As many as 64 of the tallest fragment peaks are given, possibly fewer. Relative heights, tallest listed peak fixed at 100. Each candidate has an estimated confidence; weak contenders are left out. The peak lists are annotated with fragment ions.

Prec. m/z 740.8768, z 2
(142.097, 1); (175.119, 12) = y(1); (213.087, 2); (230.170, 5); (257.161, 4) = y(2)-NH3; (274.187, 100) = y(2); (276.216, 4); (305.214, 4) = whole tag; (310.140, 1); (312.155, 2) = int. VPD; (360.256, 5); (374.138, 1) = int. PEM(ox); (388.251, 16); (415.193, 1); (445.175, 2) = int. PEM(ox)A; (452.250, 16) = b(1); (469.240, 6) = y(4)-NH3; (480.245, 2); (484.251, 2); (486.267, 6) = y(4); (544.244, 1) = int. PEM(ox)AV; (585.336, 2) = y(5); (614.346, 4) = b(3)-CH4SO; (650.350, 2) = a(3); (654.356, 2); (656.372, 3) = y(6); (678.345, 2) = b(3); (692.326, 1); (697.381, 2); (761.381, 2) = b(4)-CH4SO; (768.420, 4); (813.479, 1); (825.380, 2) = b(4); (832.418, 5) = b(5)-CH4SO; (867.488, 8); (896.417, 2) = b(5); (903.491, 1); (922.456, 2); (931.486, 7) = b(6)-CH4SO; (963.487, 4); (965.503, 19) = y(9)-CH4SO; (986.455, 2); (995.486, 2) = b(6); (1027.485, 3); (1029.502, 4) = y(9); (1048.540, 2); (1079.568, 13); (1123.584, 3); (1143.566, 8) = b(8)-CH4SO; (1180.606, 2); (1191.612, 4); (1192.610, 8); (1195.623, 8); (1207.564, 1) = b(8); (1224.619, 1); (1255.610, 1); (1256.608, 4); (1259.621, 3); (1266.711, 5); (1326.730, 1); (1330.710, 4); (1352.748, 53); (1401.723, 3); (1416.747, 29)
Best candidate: (tmtpro)-M(ox)PEM(ox)AVPDVR
Conf.: very high
Monoisotopic mass: 1479.7386 Da; Mass error: +0.3 ppm; Backbone bonds with an ion: 7 of 9; Organism: Mus musculus

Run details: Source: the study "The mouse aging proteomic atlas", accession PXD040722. The sample analysed here came from Mus musculus. Recorded for this sample: strain: C57BL/6J; genotype: wild type; mixed in run: ages 6, 15, 24 and 30 months. For digestion, trypsin was used. Acquisition instrument: Orbitrap Fusion Lumos.